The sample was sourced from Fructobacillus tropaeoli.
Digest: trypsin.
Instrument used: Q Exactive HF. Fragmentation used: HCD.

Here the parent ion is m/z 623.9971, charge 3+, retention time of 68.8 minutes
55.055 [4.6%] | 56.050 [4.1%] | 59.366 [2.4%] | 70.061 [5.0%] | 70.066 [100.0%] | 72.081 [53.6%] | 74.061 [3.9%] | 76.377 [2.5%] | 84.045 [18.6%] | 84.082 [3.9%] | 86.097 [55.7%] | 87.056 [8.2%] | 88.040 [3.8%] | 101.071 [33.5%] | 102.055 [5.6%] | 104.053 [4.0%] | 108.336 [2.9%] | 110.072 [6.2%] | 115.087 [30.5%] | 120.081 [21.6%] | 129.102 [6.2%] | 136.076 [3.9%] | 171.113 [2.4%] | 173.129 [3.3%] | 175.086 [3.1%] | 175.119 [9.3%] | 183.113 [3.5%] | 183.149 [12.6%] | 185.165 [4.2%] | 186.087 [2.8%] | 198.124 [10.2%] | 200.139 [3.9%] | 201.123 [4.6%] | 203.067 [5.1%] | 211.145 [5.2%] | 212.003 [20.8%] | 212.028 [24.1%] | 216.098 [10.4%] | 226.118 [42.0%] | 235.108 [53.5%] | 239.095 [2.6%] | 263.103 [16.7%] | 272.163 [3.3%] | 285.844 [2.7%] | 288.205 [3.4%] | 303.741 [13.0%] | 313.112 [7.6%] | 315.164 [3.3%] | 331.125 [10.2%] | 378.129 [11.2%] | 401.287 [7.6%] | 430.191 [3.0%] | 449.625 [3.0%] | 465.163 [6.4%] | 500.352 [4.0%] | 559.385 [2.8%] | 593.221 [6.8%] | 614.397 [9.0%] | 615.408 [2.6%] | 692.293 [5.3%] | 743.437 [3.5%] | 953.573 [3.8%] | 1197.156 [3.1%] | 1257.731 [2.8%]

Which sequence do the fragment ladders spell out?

Neutral precursor mass: 1868.969 Da, from m/z 623.9971 at charge 3+.

Reading the y ions from the C-terminus, with water plus a proton (19.018) as the start:
y1 175.119: +156.101 = R
y2 288.205: +113.086 = L/I
y3 401.287: +113.082 = L/I
y4 500.352: +99.065 = V
y5 614.397: +114.045 = N
y6 743.437: +129.040 = E
y8 953.573: +210.136 = a gap, perhaps L/I + P
Mass difference, last y ion to MH+: 916.40 = an open gap

b series from the N-terminal end, starting value H+ (1.007):
b2 263.103: +262.096 = a gap, perhaps D + F, or M + M
b3 378.129: +115.026 = D
b4 465.163: +87.034 = S
b5 593.221: +128.058 = Q
b6 692.293: +99.072 = V

Between the cleavages of b 692.293 and y 953.573, by the precursor mass: 225.12 = a gap, perhaps P + Q

These singly charged ions give only part of the sequence: <gap 262.096>DSQV<gap 225.12><gap 210.136>ENVLLR. Mass does not tell L from I, so L stands for either.

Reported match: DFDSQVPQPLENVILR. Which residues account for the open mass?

262.096 Da is DF, whose residues add up to 262.095.
225.12 Da is PQ, whose residues add up to 225.111.
210.136 Da is PL, whose residues add up to 210.137.
Peptide mass: 1868.963 Da (calculated).

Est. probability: 99%
Annotated peaks: immonium P 70.066; immonium V 72.081; immonium E-H2O 84.045; immonium L/I 86.097; immonium N 87.056; a1 88.040; immonium Q 101.071; immonium E 102.055; immonium F 120.081; y1 175.119; int(PL-CO) 183.149; int(PQ-CO) 198.124; int(DS) 203.067; int(PL) 211.145; int(SQ) 216.098; int(PQ) 226.118; a2 235.108; b2 263.103; y2 288.205; int(DSQ-H2O) 313.112; int(SQV) 315.164; int(DSQ) 331.125; b3 378.129; y3 401.287; int(DSQV) 430.191; b4 465.163; y4 500.352; b5 593.221; y5 614.397; b6 692.293; y6 743.437; y8 953.573